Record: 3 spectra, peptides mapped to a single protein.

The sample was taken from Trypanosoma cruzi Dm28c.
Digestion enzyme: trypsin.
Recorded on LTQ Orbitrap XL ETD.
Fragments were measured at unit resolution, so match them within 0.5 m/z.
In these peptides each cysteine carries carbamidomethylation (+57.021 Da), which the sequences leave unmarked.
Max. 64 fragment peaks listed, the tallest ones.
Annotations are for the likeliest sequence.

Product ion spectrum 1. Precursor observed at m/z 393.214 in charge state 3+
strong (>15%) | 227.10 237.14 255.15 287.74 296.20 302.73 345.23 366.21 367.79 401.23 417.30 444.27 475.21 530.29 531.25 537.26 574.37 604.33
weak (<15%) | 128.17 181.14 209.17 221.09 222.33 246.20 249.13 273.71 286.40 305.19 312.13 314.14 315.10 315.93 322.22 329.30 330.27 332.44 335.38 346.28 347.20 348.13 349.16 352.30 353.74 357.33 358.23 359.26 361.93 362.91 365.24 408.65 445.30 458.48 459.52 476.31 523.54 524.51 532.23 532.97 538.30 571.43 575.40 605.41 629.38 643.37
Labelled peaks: y2 +AR at 246.20; y3 +V at 345.23; y4 +V at 444.27; y5 +C at 604.33; y5(2+) at 302.73; y6(2+) +V at 352.30; b3(2+) +RGF at 181.14; b4 +N at 475.21; b5 +V at 574.37; b5(2+) at 287.74; b6(2+) +C at 367.79; b7(2+) +V at 417.30; y4 iso1 at 445.30; b4 iso1 at 476.31; b5 iso1 at 575.40; y5 iso1 at 605.41
Best match: RGFNVCVVAR (almost certain, 98%)

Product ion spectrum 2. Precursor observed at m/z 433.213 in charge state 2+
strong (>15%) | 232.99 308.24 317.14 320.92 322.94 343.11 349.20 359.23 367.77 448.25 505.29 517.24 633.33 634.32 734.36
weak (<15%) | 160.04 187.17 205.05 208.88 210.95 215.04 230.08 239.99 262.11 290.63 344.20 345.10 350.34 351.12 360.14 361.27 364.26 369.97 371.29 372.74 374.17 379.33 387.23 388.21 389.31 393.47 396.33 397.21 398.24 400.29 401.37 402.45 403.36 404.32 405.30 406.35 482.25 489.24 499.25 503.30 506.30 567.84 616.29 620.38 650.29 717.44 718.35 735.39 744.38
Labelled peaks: y2 +SR at 262.11; y3 +S at 349.20; y4 +V at 448.25; y5 +G at 505.29; y6 +Q at 633.33; y6(2+) at 317.14; y7 +T at 734.36; y7(2+) at 367.77; b2 +MT at 232.99; b3 +Q at 361.27; b5 +GV at 517.24; y6-17 at 616.29; y6-18(2+) at 308.24; y7-17 at 717.44; b2-18 at 215.04; b3-18 at 343.11; b5-18 at 499.25; a2 at 205.05; a5 at 489.24; y3 iso1 at 350.34; y5 iso1 at 506.30; y6 iso1 at 634.32; y7-17 iso1 at 718.35; y7 iso1 at 735.39
Best match: MTQGVSSR (almost certain, 99%)

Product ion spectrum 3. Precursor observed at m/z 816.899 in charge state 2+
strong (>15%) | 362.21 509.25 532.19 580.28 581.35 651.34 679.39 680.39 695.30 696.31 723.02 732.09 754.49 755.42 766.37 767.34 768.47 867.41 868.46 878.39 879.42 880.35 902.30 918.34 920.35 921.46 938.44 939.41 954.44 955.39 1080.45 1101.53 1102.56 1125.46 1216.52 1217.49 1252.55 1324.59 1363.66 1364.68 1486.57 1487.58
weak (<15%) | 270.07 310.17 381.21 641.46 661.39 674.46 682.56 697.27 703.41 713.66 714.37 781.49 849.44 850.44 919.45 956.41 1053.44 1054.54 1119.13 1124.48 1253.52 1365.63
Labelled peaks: y2 +YK at 310.17; y3 +A at 381.21; y4 +Q at 509.25; y5 +A at 580.28; y6 +D at 695.30; y7 +A at 766.37; y8 +T at 867.41; y9 +S at 954.44; y10 +F at 1101.53; y11 +D at 1216.52; y12 +F at 1363.66; y12(2+) at 682.56; y13(2+) +V at 732.09; y14(2+) +V at 781.49; b3 +AVV at 270.07; b5 +FD at 532.19; b6 +F at 679.39; b9 +STA at 938.44; b10 +D at 1053.44; b11 +A at 1124.48; b12 +Q at 1252.55; b14 +AY at 1486.57; y13-18(2+) at 723.02; b6-18 at 661.39; b9-18 at 920.35; a6 at 651.34; b8-18 or y8-18 at 849.44; y5 iso1 at 581.35; b6 iso1 at 680.39; y6 iso1 at 696.31; y7 iso1 at 767.34; y8 iso1 at 868.46; b9-18 iso1 at 921.46; y9 iso1 at 955.39; b10 iso1 at 1054.54; y10 iso1 at 1102.56; b12 iso1 at 1253.52; y12 iso1 at 1364.68; b14 iso1 at 1487.58
Best match: AVVFDFSTADAQAYK (almost certain, 99%)

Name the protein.
Short-chain dehydrogenase (TCDM_14510, V5B6S6).

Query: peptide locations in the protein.
RGFNVCVVAR (68-77), AVVFDFSTADAQAYK (98-112), MTQGVSSR (233-240).

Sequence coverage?
33 of 310 amino acid residues (11%).